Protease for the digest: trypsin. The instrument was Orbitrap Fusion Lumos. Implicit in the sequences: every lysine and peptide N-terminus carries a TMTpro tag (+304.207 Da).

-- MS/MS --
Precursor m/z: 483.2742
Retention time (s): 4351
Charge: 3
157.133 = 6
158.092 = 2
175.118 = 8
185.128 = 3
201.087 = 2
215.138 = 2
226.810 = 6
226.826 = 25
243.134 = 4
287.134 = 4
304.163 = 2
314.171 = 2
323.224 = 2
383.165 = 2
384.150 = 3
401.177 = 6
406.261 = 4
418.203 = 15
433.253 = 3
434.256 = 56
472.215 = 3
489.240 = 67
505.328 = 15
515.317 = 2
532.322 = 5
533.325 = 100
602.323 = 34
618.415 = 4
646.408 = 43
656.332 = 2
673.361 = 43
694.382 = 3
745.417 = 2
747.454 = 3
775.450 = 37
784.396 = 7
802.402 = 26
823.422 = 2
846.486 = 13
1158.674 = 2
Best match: EVLEALANER
Conf.: 99%
Also possible: nothing close
PTMs: only the fixed ones
Monoisotopic mass: 1446.8003 Da
Mass error: +0.3 ppm
Cleavages seen: 9 of 9
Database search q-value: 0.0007
Observed mass: 1446.801 Da
Residues the ladder does not order: none
Labelled peaks: 157.133 (internal AL-CO), 158.092 (y1-NH3), 175.118 (y1), 185.128 (internal AL), 201.087 (internal EA), 215.138 (internal LE-CO), 243.134 (internal LE), 287.134 (y2-NH3), 304.163 (y2), 314.171 (internal LEA), 401.177 (y3-NH3), 406.261 (a1), 418.203 (y3), 434.256 (b1), 472.215 (y4-NH3), 489.240 (y4), 505.328 (a2), 515.317 (b2-H2O), 533.325 (b2), 602.323 (y5), 618.415 (a3), 646.408 (b3), 656.332 (y6-NH3), 673.361 (y6), 747.454 (a4), 775.450 (b4), 784.396 (y7-H2O), 802.402 (y7), 846.486 (b5)